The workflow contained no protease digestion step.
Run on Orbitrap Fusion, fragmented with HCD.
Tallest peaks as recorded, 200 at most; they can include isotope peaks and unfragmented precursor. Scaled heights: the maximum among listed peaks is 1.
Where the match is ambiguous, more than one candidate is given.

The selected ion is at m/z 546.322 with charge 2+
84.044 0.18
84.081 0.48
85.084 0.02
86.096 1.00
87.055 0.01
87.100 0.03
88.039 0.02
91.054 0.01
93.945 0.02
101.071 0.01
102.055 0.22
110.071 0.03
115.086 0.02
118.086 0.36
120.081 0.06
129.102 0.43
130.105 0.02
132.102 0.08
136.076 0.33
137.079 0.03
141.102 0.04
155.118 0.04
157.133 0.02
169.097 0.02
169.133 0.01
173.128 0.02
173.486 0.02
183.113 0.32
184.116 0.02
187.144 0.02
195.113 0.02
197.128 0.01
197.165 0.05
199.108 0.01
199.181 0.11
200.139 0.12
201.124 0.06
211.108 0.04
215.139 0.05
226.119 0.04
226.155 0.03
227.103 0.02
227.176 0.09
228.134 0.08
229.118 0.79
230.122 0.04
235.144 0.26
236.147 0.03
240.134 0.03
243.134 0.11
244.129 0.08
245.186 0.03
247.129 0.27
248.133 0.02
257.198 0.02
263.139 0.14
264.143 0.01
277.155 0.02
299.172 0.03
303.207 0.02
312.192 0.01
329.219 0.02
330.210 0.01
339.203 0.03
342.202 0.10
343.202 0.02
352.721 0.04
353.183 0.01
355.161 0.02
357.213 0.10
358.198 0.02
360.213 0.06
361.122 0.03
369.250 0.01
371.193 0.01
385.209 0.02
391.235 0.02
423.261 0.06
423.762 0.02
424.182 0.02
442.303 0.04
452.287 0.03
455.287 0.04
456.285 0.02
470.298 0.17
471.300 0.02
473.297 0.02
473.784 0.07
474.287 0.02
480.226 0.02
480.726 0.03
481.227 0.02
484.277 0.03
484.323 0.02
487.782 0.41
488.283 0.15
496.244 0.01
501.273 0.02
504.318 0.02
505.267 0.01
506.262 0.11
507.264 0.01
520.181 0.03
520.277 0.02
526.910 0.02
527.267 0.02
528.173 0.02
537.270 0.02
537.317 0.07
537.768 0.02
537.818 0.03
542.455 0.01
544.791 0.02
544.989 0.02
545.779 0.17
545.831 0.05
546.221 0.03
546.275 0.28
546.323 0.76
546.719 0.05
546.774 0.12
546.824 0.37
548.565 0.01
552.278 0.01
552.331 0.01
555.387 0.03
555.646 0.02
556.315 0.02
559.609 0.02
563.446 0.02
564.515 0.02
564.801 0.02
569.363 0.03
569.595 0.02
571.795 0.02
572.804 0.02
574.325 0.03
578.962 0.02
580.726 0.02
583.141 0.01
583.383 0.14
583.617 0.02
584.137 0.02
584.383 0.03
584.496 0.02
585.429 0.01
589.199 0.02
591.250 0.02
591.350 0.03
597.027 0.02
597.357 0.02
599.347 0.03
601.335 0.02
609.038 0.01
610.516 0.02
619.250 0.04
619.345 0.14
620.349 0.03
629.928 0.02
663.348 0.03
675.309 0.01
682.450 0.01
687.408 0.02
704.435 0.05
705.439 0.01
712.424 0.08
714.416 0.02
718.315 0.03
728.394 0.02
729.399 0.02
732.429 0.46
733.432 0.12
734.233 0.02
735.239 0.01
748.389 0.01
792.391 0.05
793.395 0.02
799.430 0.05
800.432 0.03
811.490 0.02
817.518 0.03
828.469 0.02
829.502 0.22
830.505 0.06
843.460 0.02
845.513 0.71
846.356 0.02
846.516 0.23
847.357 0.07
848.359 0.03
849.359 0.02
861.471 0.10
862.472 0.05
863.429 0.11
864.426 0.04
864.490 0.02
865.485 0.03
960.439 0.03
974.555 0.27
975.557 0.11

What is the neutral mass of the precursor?
1090.629 Da, found by subtracting 1.00728 from the m/z and multiplying the difference by 2.

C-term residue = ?
Valine [V].

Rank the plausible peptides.
* YVKDLLIEV [confident]

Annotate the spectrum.
84.044 immonium E-H2O, 84.081 immonium K-NH3, 85.084 immonium K-NH3 isotope, 86.096 immonium L/I, 87.100 immonium L/I isotope, 88.039 immonium D, 102.055 immonium E, 118.086 y1, 136.076 immonium Y, 137.079 immonium Y isotope, 199.181 int(LL-CO), 215.139 int(IE-CO), 227.176 int(LL), 229.118 y2-H2O, 230.122 y2-H2O isotope, 235.144 a2, 236.147 a2 isotope, 243.134 int(IE), 244.129 int(KD), 247.129 y2, 248.133 y2 isotope, 263.139 b2, 264.143 b2 isotope, 342.202 y3-H2O, 343.202 y3-H2O isotope, 357.213 int(KDL), 360.213 y3, 391.235 b3, 423.261 b7++, 423.762 b7++ isotope, 455.287 y4-H2O, 456.285 int(VKDL), 470.298 int(KDLL), 471.300 int(KDLL) isotope, 473.297 y4, 487.782 b8++, 488.283 b8++ isotope, 506.262 b4, 507.264 b4 isotope, 537.317 prec-H2O++, 537.818 prec-H2O++ isotope, 546.323 prec++, 546.824 prec++ isotope, 591.350 a5, 601.335 b5-H2O, 619.345 b5, 620.349 b5 isotope, 704.435 a6, 705.439 a6 isotope, 714.416 b6-H2O, 732.429 b6, 733.432 b6 isotope, 811.490 y7-H2O, 817.518 a7, 829.502 y7, 830.505 y7 isotope, 845.513 b7, 846.516 b7 isotope, 974.555 b8, 975.557 b8 isotope
Another precursor seems to contribute: NLAEDIM(+15.99)RL, charge 2, m/z 545.78; its peaks: 132.102 y1, 228.134 b2, 299.172 b3, 663.348 y5, 792.391 y6, 863.429 y7